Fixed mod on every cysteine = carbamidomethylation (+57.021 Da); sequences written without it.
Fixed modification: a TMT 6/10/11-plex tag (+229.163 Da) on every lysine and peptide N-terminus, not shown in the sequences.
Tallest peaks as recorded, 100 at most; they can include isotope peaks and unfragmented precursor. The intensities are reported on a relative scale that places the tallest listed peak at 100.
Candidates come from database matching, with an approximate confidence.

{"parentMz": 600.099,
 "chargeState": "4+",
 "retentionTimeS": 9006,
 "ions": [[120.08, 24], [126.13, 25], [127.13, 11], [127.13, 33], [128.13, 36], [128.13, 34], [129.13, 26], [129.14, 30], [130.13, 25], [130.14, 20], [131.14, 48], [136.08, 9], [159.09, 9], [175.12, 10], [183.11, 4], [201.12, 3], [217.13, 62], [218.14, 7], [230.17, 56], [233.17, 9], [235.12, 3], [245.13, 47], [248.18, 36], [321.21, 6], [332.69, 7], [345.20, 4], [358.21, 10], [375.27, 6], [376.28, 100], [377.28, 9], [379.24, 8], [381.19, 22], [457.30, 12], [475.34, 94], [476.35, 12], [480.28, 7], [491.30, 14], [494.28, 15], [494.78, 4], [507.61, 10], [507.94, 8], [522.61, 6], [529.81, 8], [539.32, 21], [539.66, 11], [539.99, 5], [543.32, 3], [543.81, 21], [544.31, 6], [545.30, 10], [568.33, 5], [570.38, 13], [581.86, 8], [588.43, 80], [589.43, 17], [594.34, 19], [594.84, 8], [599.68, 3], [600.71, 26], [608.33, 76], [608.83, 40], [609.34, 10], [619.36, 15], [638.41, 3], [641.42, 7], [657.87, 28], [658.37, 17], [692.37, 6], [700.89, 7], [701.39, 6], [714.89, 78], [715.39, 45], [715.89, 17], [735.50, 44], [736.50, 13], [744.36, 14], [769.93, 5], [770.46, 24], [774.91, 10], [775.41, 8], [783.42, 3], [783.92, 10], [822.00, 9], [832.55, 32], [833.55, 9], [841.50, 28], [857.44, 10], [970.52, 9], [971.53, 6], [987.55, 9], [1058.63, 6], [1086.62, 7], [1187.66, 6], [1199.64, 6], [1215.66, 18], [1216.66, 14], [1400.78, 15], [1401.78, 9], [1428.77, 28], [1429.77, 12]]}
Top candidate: MERDILVEVNHPFIVK (99%)
Molecular formula: C104[13C]8H183N25[15N]2O28S
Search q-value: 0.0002
Order not fixed by the main ion series: M1-D4
Labelled peaks: 120.08 immonium F | 126.13 reporter ion | 127.13 reporter ion | 127.13 reporter ion | 128.13 reporter ion | 128.13 reporter ion | 129.13 reporter ion | 129.14 reporter ion | 130.13 reporter ion | 130.14 reporter ion | 131.14 reporter ion | 217.13 internal PF-28 | 218.14 internal PF-28 isotope | 230.17 cleaved tag | 235.12 internal HP | 245.13 internal PF | 358.21 internal PFI | 376.28 y1 | 377.28 y1 isotope | 381.19 b4^2+ | 475.34 y2 | 476.35 y2 isotope | 494.28 b6^2+ | 494.78 b6^2+ isotope | 522.61 b11^3+ | 543.81 b7^2+ | 544.31 b7^2+ isotope | 588.43 y3 | 589.43 y3 isotope | 608.33 b8^2+ | 608.83 b8^2+ isotope | 609.34 b8^2+ 2nd isotope | 657.87 b9^2+ | 658.37 b9^2+ isotope | 714.89 b10^2+ | 715.39 b10^2+ isotope | 715.89 b10^2+ 2nd isotope | 735.50 y4 | 736.50 y4 isotope | 744.36 b4-17 | 774.91 b11-17^2+ | 775.41 b11-17^2+ isotope | 783.42 b11^2+ | 832.55 y5 | 833.55 y5 isotope | 857.44 b5-17 | 970.52 b6-17 | 971.53 b6-17 isotope | 987.55 b6 | 1058.63 a7 | 1086.62 b7 | 1187.66 a8 | 1215.66 b8 | 1216.66 b8 isotope | 1400.78 a10 | 1401.78 a10 isotope | 1428.77 b10 | 1429.77 b10 isotope

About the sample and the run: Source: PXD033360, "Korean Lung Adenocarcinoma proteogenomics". The origin of the sample is Homo sapiens. Experimental condition: material: lung tissue; clinical group: never-smoker lung adenocarcinoma without EGFR or ALK alteration; extract: tryptic peptides, high-pH reversed-phase fraction, global proteome; fraction: 3. Digest: trypsin. Mass spectrometer: Q Exactive. Fragmentation method: HCD.